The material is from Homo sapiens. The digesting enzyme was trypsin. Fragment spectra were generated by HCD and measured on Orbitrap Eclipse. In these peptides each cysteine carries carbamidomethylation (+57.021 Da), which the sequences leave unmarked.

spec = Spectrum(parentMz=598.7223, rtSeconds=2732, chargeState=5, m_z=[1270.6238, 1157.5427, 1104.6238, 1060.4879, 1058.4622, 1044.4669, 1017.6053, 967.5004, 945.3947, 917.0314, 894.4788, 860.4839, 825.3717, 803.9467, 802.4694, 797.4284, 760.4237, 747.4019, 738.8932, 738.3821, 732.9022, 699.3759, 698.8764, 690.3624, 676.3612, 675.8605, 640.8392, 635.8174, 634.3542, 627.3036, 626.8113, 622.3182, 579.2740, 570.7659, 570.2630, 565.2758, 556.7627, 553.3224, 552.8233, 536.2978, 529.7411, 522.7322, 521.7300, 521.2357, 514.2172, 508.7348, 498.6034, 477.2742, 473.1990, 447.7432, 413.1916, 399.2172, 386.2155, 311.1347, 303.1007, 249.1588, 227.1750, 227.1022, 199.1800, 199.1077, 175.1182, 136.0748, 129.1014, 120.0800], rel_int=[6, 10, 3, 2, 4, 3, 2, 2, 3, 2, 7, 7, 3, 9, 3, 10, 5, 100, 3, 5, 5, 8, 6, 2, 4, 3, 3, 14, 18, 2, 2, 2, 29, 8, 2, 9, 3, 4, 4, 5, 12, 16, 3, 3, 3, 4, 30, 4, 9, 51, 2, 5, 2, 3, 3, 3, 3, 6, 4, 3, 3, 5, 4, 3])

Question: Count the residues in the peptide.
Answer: It has 25 residues.

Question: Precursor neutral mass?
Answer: 2988.575 Da, found by subtracting 1.00728 from the m/z and multiplying the difference by 5.

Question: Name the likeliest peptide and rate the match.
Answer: LPTSHTCFNVLLLPEYSSKEKLKER
Confidence: 99%

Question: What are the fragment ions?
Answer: y1 (175.1182), y6 (802.4694), y8 (1017.6053), y9 (1104.6238), y9^2+ (552.8233), y10^2+ (634.3542), y11^2+ (698.8764), y12^2+ (747.4019), y12^3+ (498.6034), y13^2+ (803.9467), y13^3+ (536.2978), y14^2+ (860.4839), y15^2+ (917.0314), b9 (1058.4622), b9^2+ (529.7411), b10 (1157.5427), b10^2+ (579.2740), b11 (1270.6238), b11^2+ (635.8174), b14^2+ (797.4284), y11-17^2+ (690.3624), y12-17^2+ (738.8932), b10-18^2+ (570.2630), b10-17^2+ (570.7659), b11-18^2+ (626.8113), b11-17^2+ (627.3036), internal PT (199.1077), internal LL-28 (199.1800), internal PE (227.1022), internal LL (227.1750), imm(F) (120.0800), imm(Y) (136.0748), y9^2+ isotope (553.3224), y11^2+ isotope (699.3759)

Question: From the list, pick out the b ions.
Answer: b9, b10, b11 and b14.

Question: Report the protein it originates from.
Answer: Ubiquitin-protein ligase E3A (UBE3A, Q05086), residues 837 to 861.